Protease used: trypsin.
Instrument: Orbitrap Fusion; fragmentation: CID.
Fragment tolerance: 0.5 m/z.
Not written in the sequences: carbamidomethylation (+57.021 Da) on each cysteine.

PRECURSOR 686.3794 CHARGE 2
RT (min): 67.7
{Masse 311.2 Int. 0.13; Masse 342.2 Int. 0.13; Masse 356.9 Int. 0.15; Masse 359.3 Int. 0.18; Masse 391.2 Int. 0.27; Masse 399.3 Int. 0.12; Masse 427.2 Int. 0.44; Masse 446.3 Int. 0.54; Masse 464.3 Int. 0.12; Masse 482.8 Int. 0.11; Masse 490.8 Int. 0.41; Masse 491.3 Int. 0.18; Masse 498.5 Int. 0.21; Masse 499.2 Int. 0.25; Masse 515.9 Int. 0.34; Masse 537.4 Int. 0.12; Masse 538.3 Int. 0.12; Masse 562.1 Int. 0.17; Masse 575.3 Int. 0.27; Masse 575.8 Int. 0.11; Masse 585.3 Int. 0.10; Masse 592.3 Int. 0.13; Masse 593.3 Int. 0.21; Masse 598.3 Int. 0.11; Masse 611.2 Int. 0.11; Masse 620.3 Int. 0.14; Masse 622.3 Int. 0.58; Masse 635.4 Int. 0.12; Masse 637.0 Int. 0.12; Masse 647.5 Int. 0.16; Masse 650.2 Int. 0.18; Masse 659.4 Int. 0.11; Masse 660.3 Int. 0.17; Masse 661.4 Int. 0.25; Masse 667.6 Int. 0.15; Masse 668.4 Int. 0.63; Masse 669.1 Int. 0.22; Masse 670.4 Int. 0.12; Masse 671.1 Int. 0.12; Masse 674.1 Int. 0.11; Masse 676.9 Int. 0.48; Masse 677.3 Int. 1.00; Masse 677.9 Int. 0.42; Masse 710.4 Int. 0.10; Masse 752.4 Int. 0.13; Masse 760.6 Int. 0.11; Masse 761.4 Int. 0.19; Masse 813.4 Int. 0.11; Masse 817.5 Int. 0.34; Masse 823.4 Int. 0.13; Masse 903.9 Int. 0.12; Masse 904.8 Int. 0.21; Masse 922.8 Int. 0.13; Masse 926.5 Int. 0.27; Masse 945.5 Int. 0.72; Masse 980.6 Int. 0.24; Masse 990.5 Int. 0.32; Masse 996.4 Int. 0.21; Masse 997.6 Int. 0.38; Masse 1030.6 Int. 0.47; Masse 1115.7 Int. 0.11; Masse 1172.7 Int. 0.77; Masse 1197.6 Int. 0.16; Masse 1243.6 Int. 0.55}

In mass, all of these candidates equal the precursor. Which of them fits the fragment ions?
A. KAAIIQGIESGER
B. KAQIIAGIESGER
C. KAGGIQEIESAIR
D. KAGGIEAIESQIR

C, i.e. KAGGIQEIESAIR.

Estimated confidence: 99%
Ion assignments:
677.3	precursor-H2O++
1172.7	y11+
945.5	y8+
622.3	y12++
1243.6	y12+
446.3	y4+
427.2	b5+
817.5	y7+
575.3	y5+
926.5	b9+
359.3	y3+
1197.6	b12+
342.2	y3-NH3+
537.4	b6-H2O+
670.4	y6-H2O+
399.3	a5+
1115.7	y10+